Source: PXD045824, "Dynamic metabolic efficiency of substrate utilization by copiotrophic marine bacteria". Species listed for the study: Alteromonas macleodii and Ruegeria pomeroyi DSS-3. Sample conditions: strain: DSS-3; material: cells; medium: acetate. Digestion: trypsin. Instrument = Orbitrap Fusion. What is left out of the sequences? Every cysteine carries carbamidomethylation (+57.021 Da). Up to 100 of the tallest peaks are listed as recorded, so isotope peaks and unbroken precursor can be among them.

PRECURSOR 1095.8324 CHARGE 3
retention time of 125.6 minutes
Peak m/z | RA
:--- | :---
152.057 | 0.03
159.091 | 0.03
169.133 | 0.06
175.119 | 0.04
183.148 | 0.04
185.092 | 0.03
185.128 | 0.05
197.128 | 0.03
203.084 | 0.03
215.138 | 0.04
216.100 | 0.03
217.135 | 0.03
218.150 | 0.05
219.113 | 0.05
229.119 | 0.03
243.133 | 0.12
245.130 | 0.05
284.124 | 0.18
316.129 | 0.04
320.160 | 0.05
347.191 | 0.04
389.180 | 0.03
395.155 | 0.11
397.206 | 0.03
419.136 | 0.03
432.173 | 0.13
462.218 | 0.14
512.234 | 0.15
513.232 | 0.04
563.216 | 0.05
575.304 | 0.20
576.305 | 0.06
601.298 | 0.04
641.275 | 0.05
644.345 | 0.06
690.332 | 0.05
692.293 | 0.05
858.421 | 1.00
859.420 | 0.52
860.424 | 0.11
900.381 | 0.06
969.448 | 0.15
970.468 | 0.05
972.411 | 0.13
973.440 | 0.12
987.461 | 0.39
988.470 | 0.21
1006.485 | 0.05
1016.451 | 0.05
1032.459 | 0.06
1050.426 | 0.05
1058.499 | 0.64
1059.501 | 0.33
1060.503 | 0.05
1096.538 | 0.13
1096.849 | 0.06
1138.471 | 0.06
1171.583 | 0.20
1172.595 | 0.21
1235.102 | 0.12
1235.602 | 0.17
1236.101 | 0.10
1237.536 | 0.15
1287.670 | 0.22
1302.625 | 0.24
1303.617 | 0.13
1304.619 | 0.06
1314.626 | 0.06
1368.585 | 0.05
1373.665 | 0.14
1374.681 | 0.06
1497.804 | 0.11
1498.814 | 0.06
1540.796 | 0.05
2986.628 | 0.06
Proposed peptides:
* FATSDDM(+15.99)PVSAVMTTNDLAMLAEPADLDEAK | 99%
Modified residues: oxidation on M7
Precursor mass error: -0.6 ppm
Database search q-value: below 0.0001
Organism: Ruegeria pomeroyi
Precursor neutral mass: 3284.475 Da
Residues the ladder does not order: F1-A2, S4-A11, T14-L18, P24-A25, A30-K31
Labelled peaks: internal-PV-CO = 169.133; internal-LA = 185.128; internal-PV = 197.128; internal-AM = 203.084; internal-TN = 216.100; internal-ML-CO = 217.135; y2 = 218.150; b2 = 219.113; internal-DL = 229.119; internal-ML = 245.130; internal-PAD = 284.124; b3 = 320.160; y3 = 347.191; b4-H2O = 389.180; internal-PADL = 397.206; internal-TTND = 432.173; y4 = 462.218; internal-PADLD = 512.234; y5 = 575.304; y5+i = 576.305; internal-PADLDE = 641.275; y6 = 690.332; y8 = 858.421; y8+i = 859.420; y8+2i = 860.424; y9-H2O = 969.448; y9 = 987.461; y9+i = 988.470; y10 = 1058.499; y10+i = 1059.501; y10+2i = 1060.503; b11 = 1138.471; y11 = 1171.583; y11+i = 1172.595; b12 = 1237.536; y12 = 1302.625; y12+i = 1303.617; y12+2i = 1304.619; b13 = 1368.585; y13 = 1373.665; y13+i = 1374.681